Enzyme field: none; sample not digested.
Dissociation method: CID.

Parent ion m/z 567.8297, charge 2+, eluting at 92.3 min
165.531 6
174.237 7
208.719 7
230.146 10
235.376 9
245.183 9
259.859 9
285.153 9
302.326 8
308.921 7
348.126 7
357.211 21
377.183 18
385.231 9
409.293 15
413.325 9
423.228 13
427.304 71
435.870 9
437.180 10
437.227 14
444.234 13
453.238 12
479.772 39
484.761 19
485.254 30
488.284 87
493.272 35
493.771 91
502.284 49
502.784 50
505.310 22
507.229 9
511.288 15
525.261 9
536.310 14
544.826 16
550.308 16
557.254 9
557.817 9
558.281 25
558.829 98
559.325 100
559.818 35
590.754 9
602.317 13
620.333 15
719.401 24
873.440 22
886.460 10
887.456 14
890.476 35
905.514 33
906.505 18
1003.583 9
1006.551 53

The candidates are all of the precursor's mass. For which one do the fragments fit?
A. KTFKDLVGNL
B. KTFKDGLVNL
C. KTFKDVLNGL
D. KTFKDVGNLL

Answer: D
Ion matches (b and y): 6 for A, 6 for B, 7 for C and 9 for D.

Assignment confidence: very high, 99%
What each peak is: 559.325 (parent-17^2) | 558.829 (parent-18^2) | 493.771 (b9-17^2) | 488.284 (b4-17) | 1006.551 (y9) | 502.784 (b9^2+i) | 502.284 (b9^2) | 493.272 (b9-18^2) | 890.476 (b8) | 905.514 (y8) | 719.401 (b6) | 505.310 (b4) | 873.440 (b8-17) | 620.333 (b5) | 437.227 (b8-17^2) | 602.317 (b5-18) | 230.146 (b2) | 245.183 (y2) | 285.153 (internal GNL)